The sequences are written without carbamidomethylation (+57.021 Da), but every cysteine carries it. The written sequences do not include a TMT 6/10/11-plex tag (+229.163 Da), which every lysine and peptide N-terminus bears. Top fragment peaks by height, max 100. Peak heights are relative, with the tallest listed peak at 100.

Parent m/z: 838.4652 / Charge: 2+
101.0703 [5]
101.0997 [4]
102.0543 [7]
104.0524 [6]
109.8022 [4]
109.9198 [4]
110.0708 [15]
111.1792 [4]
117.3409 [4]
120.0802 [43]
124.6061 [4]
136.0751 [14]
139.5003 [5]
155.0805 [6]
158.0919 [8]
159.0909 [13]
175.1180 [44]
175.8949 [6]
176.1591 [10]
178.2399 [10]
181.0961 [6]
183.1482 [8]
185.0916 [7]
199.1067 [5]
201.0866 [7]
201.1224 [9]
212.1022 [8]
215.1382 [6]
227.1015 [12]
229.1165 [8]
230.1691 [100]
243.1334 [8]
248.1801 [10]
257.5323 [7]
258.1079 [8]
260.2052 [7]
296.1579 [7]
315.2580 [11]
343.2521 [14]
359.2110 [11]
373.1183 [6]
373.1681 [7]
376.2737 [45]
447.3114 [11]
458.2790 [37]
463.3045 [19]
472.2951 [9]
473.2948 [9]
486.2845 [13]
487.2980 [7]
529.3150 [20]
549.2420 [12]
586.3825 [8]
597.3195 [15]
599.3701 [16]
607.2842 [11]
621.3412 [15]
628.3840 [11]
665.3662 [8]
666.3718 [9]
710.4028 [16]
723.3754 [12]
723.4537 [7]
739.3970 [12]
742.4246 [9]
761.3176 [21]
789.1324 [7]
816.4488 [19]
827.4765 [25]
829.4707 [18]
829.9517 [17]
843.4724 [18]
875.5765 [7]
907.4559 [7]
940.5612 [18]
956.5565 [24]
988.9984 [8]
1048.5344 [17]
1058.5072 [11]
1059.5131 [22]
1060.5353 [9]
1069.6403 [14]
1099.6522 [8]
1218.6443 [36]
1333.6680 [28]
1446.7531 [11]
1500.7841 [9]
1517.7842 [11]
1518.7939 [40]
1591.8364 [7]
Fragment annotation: y_1 = 175.12, y_5 = 607.28, y_9 = 1048.53, y_11 = 1218.64, y_12 = 1333.67, b_1 = 343.25, b_2 = 458.28, b_3 = 529.32, b_4 = 628.38, b_5 = 742.42, b_6 = 843.47, b_7 = 956.56, b_8 = 1069.64, y_1-NH3 = 158.09, a_1 = 315.26, parent-NH3 2+ = 829.95, immonium E = 102.05, immonium M = 104.05, tag ion = 230.17
Proposed peptides:
1) LDAVNTLLTMAER: 0.99
Mods: only the fixed ones
Molecular formula: C69[13C]4H127N18[15N]O23S
Calculated mass: 1674.9177 Da
Protein match: C2 domain-containing protein (MYOF, A0ABI7XJ63)
Protein positions: 654-666
Organism: Felis catus

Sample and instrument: Source organism: Felis catus. The sample: material: kidney cortex. Protease: trypsin. Mass spectrometer used: Orbitrap Fusion Lumos.